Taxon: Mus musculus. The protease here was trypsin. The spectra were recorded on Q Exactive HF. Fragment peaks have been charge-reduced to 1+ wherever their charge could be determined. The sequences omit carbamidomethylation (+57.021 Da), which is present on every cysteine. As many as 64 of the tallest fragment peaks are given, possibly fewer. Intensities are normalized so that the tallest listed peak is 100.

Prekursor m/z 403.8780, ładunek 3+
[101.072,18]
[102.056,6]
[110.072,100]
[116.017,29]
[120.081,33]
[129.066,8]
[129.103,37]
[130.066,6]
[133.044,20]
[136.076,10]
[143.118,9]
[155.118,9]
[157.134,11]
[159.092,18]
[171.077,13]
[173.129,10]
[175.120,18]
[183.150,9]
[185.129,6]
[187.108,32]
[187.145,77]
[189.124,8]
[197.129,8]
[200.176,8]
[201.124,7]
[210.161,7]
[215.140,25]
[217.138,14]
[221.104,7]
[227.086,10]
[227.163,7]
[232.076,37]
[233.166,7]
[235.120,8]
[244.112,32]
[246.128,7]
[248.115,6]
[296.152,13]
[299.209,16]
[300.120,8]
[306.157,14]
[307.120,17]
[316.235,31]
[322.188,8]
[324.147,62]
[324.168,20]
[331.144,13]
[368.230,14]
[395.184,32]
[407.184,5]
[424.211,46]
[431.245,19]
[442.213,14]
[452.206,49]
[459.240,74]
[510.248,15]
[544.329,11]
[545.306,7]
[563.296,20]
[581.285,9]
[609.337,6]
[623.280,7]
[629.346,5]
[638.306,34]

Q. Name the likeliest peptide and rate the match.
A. KVACIGAWHPA
Estimated confidence: 99%

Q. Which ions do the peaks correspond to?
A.
- immonium H, 110.072
- immonium C(cam), 133.044
- immonium W, 159.092
- y2, 187.108
- a2, 200.176
- b2-H2O, 210.161
- b3, 299.209
- y3-H2O, 306.157
- y3, 324.168
- internal VAC, 331.144
- internal AWH, 395.184
- a4, 431.245
- b4-NH3, 442.213
- internal GAWH, 452.206
- b4, 459.240
- y4, 510.248
- y5, 581.285
- b6, 629.346
- y6, 638.306

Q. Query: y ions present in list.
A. y2, y3, y4, y5 and y6.

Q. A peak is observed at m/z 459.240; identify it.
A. What appears at m/z 459.240 is b4, namely the first 4 residues (KVAC), charge 1+.